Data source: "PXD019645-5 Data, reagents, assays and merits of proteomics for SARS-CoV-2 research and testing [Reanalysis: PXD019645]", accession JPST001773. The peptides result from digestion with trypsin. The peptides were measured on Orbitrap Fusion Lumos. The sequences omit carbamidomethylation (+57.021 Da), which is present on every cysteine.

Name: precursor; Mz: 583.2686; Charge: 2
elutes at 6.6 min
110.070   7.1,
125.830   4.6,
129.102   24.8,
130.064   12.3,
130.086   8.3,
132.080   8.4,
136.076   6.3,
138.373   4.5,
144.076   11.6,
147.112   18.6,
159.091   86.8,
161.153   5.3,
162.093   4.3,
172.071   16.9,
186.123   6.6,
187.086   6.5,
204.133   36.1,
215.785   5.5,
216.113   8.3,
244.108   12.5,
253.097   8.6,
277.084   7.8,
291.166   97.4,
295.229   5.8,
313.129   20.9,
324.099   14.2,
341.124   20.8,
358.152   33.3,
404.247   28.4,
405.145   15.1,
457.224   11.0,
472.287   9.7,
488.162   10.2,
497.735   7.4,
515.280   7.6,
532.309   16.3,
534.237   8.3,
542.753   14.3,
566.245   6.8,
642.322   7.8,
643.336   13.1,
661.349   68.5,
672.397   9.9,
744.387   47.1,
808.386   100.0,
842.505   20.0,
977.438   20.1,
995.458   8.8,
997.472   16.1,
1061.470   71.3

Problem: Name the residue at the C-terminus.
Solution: Lysine, K.

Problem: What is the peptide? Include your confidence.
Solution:
1. NGWM[Oxidation]EQISGK: 0.99

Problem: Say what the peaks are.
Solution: y1 (147.112); y2 (204.133); y3 (291.166); y4 (404.247); y5 (532.309); y6 (661.349); y7 (808.386); y8(2+) (497.735); b2 (172.071); b3 (358.152); y1-18 (129.102); y1-17 (130.086); y2-18 (186.123); y5-17 (515.280); y6-18 (643.336); y7-64 (744.387); y8-17 (977.438); b3-17 (341.124); b4-17 (488.162); a2 (144.076); int(GW-28) (216.113); int(GW) (244.108); int(M[Oxidation]E) (277.084); int(M[Oxidation]EQ) (405.145); imm(W) (159.091)